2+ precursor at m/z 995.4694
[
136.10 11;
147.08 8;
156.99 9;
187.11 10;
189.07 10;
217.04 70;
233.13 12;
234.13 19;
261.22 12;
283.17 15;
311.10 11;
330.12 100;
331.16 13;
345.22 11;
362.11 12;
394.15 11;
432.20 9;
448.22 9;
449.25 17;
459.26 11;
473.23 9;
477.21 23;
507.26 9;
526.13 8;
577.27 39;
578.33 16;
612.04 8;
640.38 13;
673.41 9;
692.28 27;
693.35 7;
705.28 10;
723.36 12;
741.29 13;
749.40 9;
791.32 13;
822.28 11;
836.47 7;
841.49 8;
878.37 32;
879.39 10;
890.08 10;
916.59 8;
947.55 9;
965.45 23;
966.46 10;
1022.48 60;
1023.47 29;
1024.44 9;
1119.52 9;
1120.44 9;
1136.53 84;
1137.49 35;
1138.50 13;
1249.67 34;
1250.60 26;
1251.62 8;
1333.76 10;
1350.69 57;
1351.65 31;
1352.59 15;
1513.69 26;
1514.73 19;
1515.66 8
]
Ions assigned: 330.12 is b3, 1136.53 is y11, 217.04 is b2, 1022.48 is y10, 1350.69 is y13, 577.27 is y5, 1137.49 is y11 iso1, 1249.67 is y12, 878.37 is y8, 1351.65 is y13 iso1, 1023.47 is y10 iso1, 692.28 is y6, 1513.69 is y14, 1250.60 is y12 iso1, 477.21 is b4, 965.45 is y9, 1514.73 is y14 iso1, 234.13 is y2, 449.25 is a4, 578.33 is y5 iso1, 741.29 is b6, 640.38 is b5, 791.32 is y7, 362.11 is y3, 723.36 is b6-H2O, 136.10 is Y immonium, 345.22 is y3-NH3, 459.26 is b4-H2O, 189.07 is a2, 879.39 is y8 iso1, 966.46 is y9 iso1, 473.23 is y4-NH3, 1119.52 is y11-NH3, 147.08 is y1, 836.47 is b7-H2O, 693.35 is y6 iso1
Likeliest peptide: SELFYTLNGSSVDSQQSK
Reliability: almost certain
Chemical formula: C85H132N22O33; Calculated mass: 1988.9327 Da; Precursor mass error: -4.3 ppm; Bonds covered: 15 of 17; Species: Mus musculus; Neutral mass: 1988.924 Da

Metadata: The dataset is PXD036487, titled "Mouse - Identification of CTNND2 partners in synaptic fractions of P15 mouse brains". The sample originates from Mus musculus. The proteins underwent trypsin digestion. Measured on Orbitrap Fusion (HCD). The fragment scans are low resolution (about ±0.5 m/z).